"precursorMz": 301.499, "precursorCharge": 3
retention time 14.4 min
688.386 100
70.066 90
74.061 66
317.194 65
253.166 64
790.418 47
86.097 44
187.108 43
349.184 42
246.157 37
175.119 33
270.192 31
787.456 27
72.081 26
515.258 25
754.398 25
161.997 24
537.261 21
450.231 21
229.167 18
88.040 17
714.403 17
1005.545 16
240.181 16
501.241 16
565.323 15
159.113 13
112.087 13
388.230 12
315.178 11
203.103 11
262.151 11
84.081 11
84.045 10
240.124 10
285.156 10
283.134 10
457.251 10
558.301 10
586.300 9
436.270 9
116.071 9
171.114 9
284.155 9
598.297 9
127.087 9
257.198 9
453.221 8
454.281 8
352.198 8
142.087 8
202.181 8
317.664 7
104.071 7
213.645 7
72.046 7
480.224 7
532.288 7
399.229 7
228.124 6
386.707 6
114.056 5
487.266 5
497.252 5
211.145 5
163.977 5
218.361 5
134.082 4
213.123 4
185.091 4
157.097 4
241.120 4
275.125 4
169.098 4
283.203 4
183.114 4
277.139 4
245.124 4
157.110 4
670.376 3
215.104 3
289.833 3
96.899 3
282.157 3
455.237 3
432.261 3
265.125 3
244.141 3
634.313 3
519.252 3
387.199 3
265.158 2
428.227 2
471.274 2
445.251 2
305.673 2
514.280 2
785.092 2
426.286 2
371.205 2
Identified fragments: 175.12 y1 | 246.16 y2 | 317.19 y3 | 388.23 y4 | 445.25 y5 | 532.29 y6 | 688.39 y7 | 787.46 y8 | 215.10 b2 | 371.21 b3 | 515.26 b5 | 586.30 b6 | 157.11 y1-H2O | 428.23 y5-NH3 | 514.28 y6-H2O | 670.38 y7-H2O | 497.25 b5-H2O | 88.04 a1 | 187.11 a2 | 487.27 a5 | 558.30 a6 | 72.08 immonium V | 112.09 immonium R-NH3
Likeliest peptide: DVRSGAAAR
Confidence: very high
Alternative assignments: -
Chemical formula: C35H63N15O13
Calculated mass: 901.4730 Da
Matched intensity: 33%
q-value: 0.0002
Protein: Interleukin-17 receptor C (IL17RC, Q8NAC3)
Location: 574-582
Residues the ladder does not order: none

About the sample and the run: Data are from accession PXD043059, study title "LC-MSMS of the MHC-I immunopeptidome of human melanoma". Organism: Homo sapiens. Sample details: extract: MHC class I immunoprecipitated peptides. The peptides were not produced by a protease digestion step. For these measurements the instrument was orbitrap.